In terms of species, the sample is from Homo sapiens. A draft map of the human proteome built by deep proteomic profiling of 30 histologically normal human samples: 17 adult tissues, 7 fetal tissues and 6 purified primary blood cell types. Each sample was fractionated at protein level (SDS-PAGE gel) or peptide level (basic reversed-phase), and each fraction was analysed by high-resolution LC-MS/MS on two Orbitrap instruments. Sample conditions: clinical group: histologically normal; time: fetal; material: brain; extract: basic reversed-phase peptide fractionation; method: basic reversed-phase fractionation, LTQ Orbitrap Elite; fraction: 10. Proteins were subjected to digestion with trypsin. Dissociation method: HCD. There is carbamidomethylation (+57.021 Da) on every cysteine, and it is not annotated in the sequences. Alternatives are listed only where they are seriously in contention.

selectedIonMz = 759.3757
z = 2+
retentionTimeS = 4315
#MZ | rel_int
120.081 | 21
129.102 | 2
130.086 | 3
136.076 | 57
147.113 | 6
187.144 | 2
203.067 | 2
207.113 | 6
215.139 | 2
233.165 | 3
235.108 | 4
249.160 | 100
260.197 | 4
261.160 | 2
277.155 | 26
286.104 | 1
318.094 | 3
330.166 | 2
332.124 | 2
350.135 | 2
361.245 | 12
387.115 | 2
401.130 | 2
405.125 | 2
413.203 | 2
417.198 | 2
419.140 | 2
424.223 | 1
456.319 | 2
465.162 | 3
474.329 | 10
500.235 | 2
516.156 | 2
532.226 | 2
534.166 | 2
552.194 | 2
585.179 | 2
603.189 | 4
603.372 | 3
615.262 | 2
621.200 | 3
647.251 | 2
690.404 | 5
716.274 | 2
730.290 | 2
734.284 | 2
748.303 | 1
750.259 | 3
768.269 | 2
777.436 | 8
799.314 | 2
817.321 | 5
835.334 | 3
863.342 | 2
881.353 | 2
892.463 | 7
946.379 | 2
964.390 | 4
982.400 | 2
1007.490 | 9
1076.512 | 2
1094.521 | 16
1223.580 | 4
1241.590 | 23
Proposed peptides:
#1 YIFSDDSSQ(+0.98)LTIK (confidence 99%)
Elemental formula: C68H104N14O25
Calculated monoisotopic mass: 1516.7297 Da
Bonds covered: 11 of 12
From protein: Neural cell adhesion molecule 1 (NCAM1, P13591)
Position in protein: 263-275
Species: Homo sapiens
Peak annotations:
Imm-F 120.08
y1-H2O 129.10
y1-NH3 130.09
Imm-Y 136.08
y1 147.11
int(LT-CO) 187.14
int(SD) 203.07
int(FS-CO) 207.11
int(LT) 215.14
int(IF-CO) 233.17
int(FS) 235.11
a2 249.16
y2 260.20
int(IF) 261.16
b2 277.16
int(SDD) 318.09
int(SQ(+0.98)L) 330.17
int(FSD-H2O) 332.12
int(FSD) 350.14
y3 361.25
int(SDDS) 405.13
int(SSQ(+0.98)L) 417.20
int(DSSQ(+0.98)) 419.14
b3 424.22
y4-H2O 456.32
int(FSDD) 465.16
y4 474.33
y5 603.37
y6 690.40
y7 777.44
y8 892.46
y9 1007.49
y10-H2O 1076.51
y10 1094.52
y11-H2O 1223.58
y11 1241.59